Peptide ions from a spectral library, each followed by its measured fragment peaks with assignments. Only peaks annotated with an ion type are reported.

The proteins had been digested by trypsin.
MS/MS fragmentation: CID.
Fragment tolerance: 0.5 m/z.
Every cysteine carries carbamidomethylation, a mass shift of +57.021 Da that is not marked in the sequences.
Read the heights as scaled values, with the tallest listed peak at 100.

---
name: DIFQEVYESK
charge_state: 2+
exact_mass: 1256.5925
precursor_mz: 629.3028
mz_array: [201.06,229.13,363.15,487.21,504.08,508.13,515.41,526.13,620.26,704.28,732.18,733.23,754.26,882.35,895.27,1029.36,1111.41]
intensity_array: [16,16,16,14,10,11,100,31,45,23,24,13,20,19,13,29,12]
label: ["a2","b2","y3","b4-NH3","b4","y4-H2O","y8²⁺","y4","parent-H2O²⁺","a6","b6","b6+i","y6","y7","b7","y8","b9"]
Posterior probability: 0.99

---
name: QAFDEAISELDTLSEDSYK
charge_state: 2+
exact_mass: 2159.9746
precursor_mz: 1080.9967
mz_array: [512.10,574.12,662.13,728.18,729.24,775.17,841.20,1057.24,1058.24,1072.09,1170.32,1171.48,1386.41,1387.45,1570.44]
intensity_array: [14,13,14,48,13,17,14,58,23,41,36,22,100,58,19]
label: ["y4","b5-NH3","b6","y6","y6+i","b7","y7","y9","y9+i","parent-H2O²⁺","y10","y10+i","y12","y12+i","y14"]
Posterior probability: 0.99